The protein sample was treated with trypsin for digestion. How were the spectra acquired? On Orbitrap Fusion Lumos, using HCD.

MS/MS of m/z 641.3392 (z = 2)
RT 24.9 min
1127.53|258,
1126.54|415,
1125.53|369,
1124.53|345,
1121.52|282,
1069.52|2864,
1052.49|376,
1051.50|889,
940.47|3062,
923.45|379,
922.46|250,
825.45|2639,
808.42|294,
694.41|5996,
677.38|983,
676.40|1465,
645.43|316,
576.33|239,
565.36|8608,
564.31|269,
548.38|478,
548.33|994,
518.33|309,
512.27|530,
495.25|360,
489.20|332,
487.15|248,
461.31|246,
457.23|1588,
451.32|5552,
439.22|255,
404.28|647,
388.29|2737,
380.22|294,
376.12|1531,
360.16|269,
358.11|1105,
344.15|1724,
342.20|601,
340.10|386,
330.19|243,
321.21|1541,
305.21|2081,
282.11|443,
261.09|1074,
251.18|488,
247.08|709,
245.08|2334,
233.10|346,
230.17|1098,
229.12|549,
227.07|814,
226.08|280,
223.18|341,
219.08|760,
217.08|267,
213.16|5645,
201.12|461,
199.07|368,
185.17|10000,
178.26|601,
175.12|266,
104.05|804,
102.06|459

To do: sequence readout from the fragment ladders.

The precursor, m/z 641.3392 with charge state 2+, has neutral mass 1280.664 Da.

From the C-terminus, the y series, with water plus one proton (19.018) as its origin:
y1 451.32: +432.30 = K(+304.21)
y2 565.36: +114.04 = N
y3 694.41: +129.05 = E
y4 825.45: +131.04 = M
y5 940.47: +115.02 = D
y6 1069.52: +129.05 = E
Remainder from the last y ion to MH+: 212.15 = possibly L/I + V (order not shown)

Here is the b series, read from the N-terminus and starting from a proton (1.007):
b2 213.16: +212.15 = possibly L/I + V (order not shown)
b3 342.20: +129.04 = E
b4 457.23: +115.03 = D

Sequence with mass gaps: [212.15]EDMENK[+304.2071].

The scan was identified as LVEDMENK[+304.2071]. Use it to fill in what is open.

Gap 212.15 -> LV (212.152)
Peptide mass: 1280.661 Da (calculated).

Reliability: 99%
Peaks accounted for:
a2: 185.17
y2: 565.36
y3: 694.41
b2: 213.16
y1: 451.32
y5: 940.47
y6: 1069.52
y4: 825.45
int. ED: 245.08
intact tag: 305.21
int. VED: 344.15
b4: 457.23
int. EDM: 376.12
y3-18: 676.40
int. EDM-18: 358.11
int. ME: 261.09
y2-17: 548.33
y3-17: 677.38
y6-18: 1051.50
int. ED-18: 227.07
imm(M): 104.05
int. DM-28: 219.08
int. DM: 247.08
b3: 342.20
int. VE: 229.12
int. VE-28: 201.12
imm(E): 102.06
y5-17: 923.45
y6-17: 1052.49
int. ME-28: 233.10
y4-17: 808.42
int. ED-28: 217.08
b4-18: 439.22
y5-18: 922.46